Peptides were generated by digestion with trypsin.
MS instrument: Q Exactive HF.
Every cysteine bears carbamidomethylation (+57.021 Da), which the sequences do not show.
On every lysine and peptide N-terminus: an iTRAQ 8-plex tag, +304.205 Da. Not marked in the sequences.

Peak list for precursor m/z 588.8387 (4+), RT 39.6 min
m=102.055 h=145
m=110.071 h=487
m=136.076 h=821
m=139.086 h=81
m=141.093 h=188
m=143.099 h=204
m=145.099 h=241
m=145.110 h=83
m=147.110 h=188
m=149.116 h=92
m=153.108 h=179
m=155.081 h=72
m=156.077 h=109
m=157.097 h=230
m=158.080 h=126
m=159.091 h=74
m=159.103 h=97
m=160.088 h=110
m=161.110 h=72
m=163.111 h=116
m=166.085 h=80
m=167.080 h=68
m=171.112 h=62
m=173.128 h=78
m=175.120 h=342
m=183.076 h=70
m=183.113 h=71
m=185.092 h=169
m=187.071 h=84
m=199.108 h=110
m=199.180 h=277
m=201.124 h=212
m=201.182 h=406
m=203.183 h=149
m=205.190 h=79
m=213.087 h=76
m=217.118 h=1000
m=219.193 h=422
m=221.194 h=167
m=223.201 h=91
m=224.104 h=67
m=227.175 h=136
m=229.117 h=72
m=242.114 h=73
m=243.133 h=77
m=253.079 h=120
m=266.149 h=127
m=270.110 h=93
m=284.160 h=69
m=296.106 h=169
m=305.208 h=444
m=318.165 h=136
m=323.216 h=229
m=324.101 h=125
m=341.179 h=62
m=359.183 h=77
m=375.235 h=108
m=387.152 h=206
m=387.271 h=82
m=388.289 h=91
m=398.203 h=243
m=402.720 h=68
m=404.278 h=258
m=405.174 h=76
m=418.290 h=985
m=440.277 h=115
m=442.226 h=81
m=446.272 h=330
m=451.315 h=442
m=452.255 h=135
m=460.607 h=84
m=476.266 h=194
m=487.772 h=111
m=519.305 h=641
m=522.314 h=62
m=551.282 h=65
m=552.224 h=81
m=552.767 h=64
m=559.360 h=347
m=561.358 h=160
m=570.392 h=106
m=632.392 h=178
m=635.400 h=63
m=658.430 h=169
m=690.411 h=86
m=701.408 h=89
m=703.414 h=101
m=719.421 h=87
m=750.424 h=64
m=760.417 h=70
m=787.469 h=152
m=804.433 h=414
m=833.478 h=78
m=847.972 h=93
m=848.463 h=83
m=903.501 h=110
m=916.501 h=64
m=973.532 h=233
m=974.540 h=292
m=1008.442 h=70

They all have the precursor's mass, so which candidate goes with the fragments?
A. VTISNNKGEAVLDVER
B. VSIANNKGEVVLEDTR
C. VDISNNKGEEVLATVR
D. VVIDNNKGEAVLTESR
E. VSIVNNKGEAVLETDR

(C)

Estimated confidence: 99%
Fragment ions:
102.055,imm. E
175.120,y1
375.235,y3
404.278,b1
446.272,y4
519.305,b2
559.360,y5
632.392,b3
658.430,y6
690.411,b7^2
701.408,b4-H2O
703.414,y10^2
719.421,b4
787.469,y7
833.478,b5
847.972,b10^2
916.501,y8
973.532,y9